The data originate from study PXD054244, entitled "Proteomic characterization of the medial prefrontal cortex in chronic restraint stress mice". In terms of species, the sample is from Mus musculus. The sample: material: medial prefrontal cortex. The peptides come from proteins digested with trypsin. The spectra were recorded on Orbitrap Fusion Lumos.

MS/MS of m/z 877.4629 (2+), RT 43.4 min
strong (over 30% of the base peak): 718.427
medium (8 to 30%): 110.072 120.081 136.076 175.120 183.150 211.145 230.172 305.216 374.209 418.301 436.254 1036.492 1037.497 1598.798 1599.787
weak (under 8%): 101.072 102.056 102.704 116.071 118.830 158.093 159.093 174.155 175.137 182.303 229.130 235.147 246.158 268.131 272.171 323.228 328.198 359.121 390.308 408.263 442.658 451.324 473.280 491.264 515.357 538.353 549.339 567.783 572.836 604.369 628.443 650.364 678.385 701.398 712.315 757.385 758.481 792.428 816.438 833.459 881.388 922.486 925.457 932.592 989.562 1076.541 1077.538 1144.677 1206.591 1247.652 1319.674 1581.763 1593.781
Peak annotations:
102.056,imm(E)
136.076,imm(Y)
158.093,y1-NH3
175.120,y1
183.150,internal-PL-CO
211.145,internal-PL
229.130,y2-NH3
246.158,y2
305.216,whole tag
328.198,y3-NH3
359.121,internal-GGED
374.209,internal-PLY
408.263,a1
436.254,b1
473.280,internal-PLYV
491.264,y4-NH3
549.339,b2
678.385,b3
701.398,y6-NH3
718.427,y6
792.428,b5
816.438,y7-NH3
833.459,y7
1036.492,b7
1037.497,b7 isotope
1076.541,y10
Best hit: [+304.2071]-MLEGGEDPLYVAR (confidence 0.99)
PTMs: a TMTpro tag on the N-terminus
Molecular formula: C71[13C]7H125N17[15N]2O24S
Calculated mass: 1752.9041 Da
Matched intensity: 59%
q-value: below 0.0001